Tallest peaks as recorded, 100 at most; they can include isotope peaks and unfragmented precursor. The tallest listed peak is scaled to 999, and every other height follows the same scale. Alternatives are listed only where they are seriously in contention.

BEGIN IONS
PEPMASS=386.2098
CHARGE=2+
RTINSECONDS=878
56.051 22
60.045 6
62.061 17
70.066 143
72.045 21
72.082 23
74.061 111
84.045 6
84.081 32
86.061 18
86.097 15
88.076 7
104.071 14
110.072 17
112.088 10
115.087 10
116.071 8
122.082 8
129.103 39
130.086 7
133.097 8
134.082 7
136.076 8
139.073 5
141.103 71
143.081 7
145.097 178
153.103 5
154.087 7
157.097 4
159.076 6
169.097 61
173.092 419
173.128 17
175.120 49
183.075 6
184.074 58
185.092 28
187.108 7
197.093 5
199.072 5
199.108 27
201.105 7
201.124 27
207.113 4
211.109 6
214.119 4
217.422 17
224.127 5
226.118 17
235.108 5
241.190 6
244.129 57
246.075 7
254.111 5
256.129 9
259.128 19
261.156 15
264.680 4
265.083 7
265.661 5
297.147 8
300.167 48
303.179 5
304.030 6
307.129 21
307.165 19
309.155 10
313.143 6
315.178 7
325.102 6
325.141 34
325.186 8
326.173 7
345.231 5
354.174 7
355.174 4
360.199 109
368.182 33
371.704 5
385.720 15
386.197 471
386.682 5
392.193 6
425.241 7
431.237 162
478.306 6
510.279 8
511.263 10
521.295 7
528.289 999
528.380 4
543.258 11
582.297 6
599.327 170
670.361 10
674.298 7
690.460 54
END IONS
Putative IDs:
1. TAAPAGGAR - 0.99
Chemical formula: C31H54N12O11
Calculated monoisotopic mass: 770.4035 Da
Mass error: +2.0 ppm
Matched intensity: 66%
Bonds covered: 7 of 8
Organism: Homo sapiens
Labelled peaks:
- Imm-P, 70.07
- a1, 74.06
- Imm-R-NH3, 112.09
- int AA-CO, 115.09
- int AP-CO, 141.10
- int AA, 143.08
- a2, 145.10
- int AP, 169.10
- b2, 173.09
- y1, 175.12
- b3-H2O, 226.12
- b3, 244.13
- y7++, 300.17
- y3, 303.18
- int PAGGA, 354.17
- int PAGGA isotope, 355.17
- y4, 360.20
- y5, 431.24
- y6-NH3, 511.26
- y6, 528.29
- y7-NH3, 582.30
- y7, 599.33
- y8, 670.36

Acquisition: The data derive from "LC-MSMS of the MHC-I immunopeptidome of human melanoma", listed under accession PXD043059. The sample material stems from Homo sapiens. No protease step here; the peptides were measured undigested. MS/MS acquired on orbitrap.